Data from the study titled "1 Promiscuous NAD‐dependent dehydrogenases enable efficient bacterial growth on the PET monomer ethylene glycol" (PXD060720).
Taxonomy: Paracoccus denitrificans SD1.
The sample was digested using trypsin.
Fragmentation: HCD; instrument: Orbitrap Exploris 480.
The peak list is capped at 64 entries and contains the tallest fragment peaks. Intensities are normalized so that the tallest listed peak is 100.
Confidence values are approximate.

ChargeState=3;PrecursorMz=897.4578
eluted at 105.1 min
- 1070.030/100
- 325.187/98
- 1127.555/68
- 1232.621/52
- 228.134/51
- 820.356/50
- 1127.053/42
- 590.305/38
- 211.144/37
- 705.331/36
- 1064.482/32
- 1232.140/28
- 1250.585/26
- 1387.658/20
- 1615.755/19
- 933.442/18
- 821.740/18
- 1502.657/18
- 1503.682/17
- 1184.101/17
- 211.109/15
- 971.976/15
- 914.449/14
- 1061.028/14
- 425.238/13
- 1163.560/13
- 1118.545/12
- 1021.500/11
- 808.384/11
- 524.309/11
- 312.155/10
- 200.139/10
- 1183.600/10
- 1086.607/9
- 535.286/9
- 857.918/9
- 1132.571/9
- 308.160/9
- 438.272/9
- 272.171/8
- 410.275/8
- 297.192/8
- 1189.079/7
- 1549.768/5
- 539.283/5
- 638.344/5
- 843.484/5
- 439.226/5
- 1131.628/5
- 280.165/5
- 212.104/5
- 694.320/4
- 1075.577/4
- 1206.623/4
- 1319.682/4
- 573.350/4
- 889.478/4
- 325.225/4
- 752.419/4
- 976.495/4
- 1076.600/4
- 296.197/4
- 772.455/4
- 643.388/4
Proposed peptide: INPLNPVDLVIDHSVMIDDFGNPR - 99%
Modified residues: none
Calculated monoisotopic mass: 2689.3534 Da
Precursor mass error: -0.7 ppm
Organism: Paracoccus denitrificans
Observed mass: 2689.352 Da
Fragment ions: y19++ = 1070.03, b3 = 325.19, y20++ 13C = 1127.56, b2 = 228.13, y7 = 820.36, y20++ = 1127.05, y5 = 590.31, internal PL = 211.14, y6 = 705.33, y9 = 1064.48, y22++ = 1232.14, y11 = 1250.59, y12 = 1387.66, y14 = 1615.76, y8 = 933.44, y13 = 1502.66, y21++ 13C = 1184.10, b2-NH3 = 211.11, y17++ = 971.98, y16++ = 914.45, y19-H2O++ = 1061.03, internal PVDL = 425.24, y10 = 1163.56, y20-NH3++ = 1118.55, y18++ = 1021.50, y14++ = 808.38, internal PVDLV = 524.31, internal PVD = 312.16, a2 = 200.14, y21++ = 1183.60, b5-NH3 = 535.29, y15++ = 857.92, b3-NH3 = 308.16, b4 = 438.27, y2 = 272.17, a4 = 410.28, a3 = 297.19, internal NP = 212.10, y12++ = 694.32